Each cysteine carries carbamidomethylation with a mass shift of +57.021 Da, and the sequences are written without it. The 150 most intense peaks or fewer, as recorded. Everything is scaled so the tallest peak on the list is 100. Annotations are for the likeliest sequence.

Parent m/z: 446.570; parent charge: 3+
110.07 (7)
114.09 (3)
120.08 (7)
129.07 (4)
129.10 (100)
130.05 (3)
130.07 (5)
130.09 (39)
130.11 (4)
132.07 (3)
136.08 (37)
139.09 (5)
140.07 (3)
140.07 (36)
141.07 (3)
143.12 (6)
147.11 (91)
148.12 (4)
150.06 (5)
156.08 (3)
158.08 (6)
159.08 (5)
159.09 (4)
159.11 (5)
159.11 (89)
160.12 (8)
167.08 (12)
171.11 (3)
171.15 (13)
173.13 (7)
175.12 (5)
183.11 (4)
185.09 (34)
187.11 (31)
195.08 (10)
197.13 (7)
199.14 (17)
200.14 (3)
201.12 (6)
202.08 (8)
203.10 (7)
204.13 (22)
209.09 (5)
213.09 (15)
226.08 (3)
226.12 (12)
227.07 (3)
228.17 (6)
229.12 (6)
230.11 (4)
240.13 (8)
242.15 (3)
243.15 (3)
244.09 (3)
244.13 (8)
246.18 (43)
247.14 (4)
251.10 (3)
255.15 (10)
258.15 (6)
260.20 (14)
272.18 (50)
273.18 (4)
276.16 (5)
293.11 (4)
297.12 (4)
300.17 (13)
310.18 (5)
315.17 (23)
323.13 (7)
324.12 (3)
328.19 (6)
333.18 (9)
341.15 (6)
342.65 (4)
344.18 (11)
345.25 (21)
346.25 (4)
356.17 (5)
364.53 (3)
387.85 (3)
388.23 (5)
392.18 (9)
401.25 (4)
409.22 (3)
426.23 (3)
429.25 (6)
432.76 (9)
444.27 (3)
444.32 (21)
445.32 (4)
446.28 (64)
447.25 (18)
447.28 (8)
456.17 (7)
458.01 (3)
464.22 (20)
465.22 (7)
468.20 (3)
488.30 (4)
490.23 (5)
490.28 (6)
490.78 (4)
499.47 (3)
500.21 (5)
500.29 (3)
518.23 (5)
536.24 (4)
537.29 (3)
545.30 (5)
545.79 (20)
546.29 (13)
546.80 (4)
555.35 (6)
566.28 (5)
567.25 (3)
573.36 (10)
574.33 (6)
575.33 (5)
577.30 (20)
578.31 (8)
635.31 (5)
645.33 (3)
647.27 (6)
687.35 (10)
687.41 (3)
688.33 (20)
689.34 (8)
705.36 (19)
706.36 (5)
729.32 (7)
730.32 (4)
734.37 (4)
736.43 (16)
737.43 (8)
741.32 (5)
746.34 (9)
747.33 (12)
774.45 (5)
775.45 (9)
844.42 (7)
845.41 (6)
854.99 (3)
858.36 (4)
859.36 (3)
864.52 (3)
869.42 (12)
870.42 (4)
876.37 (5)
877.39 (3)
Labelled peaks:
  147.11 y1 +K
  246.18 y2 +V
  345.25 y3 +V
  173.13 y3++
  444.32 y4 +V
  573.36 y5 +E
  736.43 y6 +Y
  864.52 y7 +K
  432.76 y7++
  490.28 y8++ +D
  129.10 y1-H2O
  130.09 y1-NH3
  228.17 y2-H2O
  555.35 y5-H2O
  545.30 y9-H2O++
  545.79 y9-NH3++
  213.09 b2-H2O
  341.15 b3-H2O
  456.17 b4-H2O
  747.33 b6-H2O
  876.37 b7-H2O
  203.10 a2
  310.18 internal EVV-H2O
  328.19 internal EVV
  392.18 internal YEV
  536.24 internal DKYE
  136.08 immonium Y
  148.12 y1 iso1
  346.25 y3 iso1
  445.32 y4 iso1
  490.78 y8++ iso1
  546.29 y9-NH3++ iso1
  546.80 y9-NH3++ iso2
  737.43 y6 iso1
Sequence: ETQDKYEVVVK, probability 0.99
Modifications: none
Intensity explained: 35%
Backbone bonds with an ion: 8 of 10
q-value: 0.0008
Neutral mass: 1336.688 Da

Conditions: The protein sample was treated with trypsin for digestion. Tandem mass spectra were obtained on Q Exactive.